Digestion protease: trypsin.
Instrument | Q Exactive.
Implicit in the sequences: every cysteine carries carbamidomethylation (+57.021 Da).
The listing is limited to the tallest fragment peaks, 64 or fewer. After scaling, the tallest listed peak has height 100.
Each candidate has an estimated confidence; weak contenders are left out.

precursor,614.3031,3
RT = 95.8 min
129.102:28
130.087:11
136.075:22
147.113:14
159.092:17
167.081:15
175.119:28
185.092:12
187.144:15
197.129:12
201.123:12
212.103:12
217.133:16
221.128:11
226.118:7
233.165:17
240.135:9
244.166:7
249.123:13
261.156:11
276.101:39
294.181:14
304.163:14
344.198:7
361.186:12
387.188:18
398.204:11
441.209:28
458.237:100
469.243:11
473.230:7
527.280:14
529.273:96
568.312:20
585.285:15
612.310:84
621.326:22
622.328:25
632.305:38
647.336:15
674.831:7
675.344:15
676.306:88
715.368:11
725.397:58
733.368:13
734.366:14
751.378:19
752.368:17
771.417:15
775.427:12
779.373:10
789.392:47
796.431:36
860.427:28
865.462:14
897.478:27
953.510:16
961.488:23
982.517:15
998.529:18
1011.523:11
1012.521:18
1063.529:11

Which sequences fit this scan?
{"AGM(ox)LSGVFTTAIM(ox)APGER": 0.99}

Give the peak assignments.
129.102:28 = unassigned
130.087:11 = unassigned
136.075:22 = unassigned
147.113:14 = unassigned
159.092:17 = unassigned
167.081:15 = unassigned
175.119:28 = y1
185.092:12 = unassigned
187.144:15 = unassigned
197.129:12 = unassigned
201.123:12 = unassigned
212.103:12 = b3-64
217.133:16 = unassigned
221.128:11 = unassigned
226.118:7 = internal APG
233.165:17 = unassigned
240.135:9 = unassigned
244.166:7 = unassigned
249.123:13 = unassigned
261.156:11 = unassigned
276.101:39 = b3
294.181:14 = unassigned
304.163:14 = y2
344.198:7 = unassigned
361.186:12 = y3
387.188:18 = unassigned
398.204:11 = unassigned
441.209:28 = y4-17
458.237:100 = y4
469.243:11 = b6-64
473.230:7 = unassigned
527.280:14 = unassigned
529.273:96 = y5
568.312:20 = b7-64
585.285:15 = unassigned
612.310:84 = y6-64
621.326:22 = unassigned
622.328:25 = unassigned
632.305:38 = b7
647.336:15 = unassigned
674.831:7 = y13-17^2+
675.344:15 = unassigned
676.306:88 = y6
715.368:11 = unassigned
725.397:58 = y7-64
733.368:13 = unassigned
734.366:14 = unassigned
751.378:19 = a8
752.368:17 = unassigned
771.417:15 = unassigned
775.427:12 = unassigned
779.373:10 = b8
789.392:47 = y7
796.431:36 = y8-64
860.427:28 = y8
865.462:14 = unassigned
897.478:27 = y9-64
953.510:16 = unassigned
961.488:23 = y9
982.517:15 = unassigned
998.529:18 = y10-64
1011.523:11 = unassigned
1012.521:18 = unassigned
1063.529:11 = unassigned

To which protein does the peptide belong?
SLC25A20_29 (MEDL_25541, A0A8S3RPJ2), residues 113 to 130.